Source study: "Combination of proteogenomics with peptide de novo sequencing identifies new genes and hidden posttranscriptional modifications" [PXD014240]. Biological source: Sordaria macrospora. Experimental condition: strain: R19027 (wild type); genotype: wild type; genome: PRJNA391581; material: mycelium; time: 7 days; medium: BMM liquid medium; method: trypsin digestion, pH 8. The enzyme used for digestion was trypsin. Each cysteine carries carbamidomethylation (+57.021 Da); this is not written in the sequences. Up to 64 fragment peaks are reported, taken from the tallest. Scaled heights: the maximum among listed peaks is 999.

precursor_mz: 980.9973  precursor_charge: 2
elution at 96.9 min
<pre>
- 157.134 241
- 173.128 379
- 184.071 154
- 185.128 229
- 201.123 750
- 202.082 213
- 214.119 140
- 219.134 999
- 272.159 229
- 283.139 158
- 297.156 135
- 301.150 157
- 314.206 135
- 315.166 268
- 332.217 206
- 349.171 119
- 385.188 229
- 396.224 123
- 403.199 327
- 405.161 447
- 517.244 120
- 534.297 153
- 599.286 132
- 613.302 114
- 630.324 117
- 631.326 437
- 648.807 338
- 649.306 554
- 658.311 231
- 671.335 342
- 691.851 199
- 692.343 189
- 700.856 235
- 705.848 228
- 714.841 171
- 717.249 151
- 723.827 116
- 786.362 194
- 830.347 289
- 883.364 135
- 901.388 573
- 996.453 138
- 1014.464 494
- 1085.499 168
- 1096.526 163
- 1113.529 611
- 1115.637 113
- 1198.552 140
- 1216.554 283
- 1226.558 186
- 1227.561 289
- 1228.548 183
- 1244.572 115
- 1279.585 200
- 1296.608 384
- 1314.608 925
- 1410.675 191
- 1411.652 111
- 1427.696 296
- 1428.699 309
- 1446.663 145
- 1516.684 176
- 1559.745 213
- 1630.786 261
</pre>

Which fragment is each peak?
a2 157.134, NS-H2O internal 184.071, b2 185.128, y2-H2O 201.123, NS internal 202.082, VN internal 214.119, y2 219.134, ALS internal 272.159, VNS-H2O internal 283.139, NSI-H2O internal 297.156, VNS internal 301.150, y3-H2O 314.206, NSI internal 315.166, y3 332.217, SIMA internal 403.199, y5 534.297, b12-H2O++ 648.807, b12-NH3++ 649.306, b6 671.335, b13-NH3++ 705.848, b7 786.362, b8 901.388, b9-H2O 996.453, b9 1014.464, b10-NH3 1096.526, b10 1113.529, b12-H2O 1296.608, b12 1314.608, b13-NH3 1410.675, b13 1427.696, b13 iso1 1428.699

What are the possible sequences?
ALKENDN(deam)DIVNSIMALSI
ID confidence: highly likely
Other contenders: n/a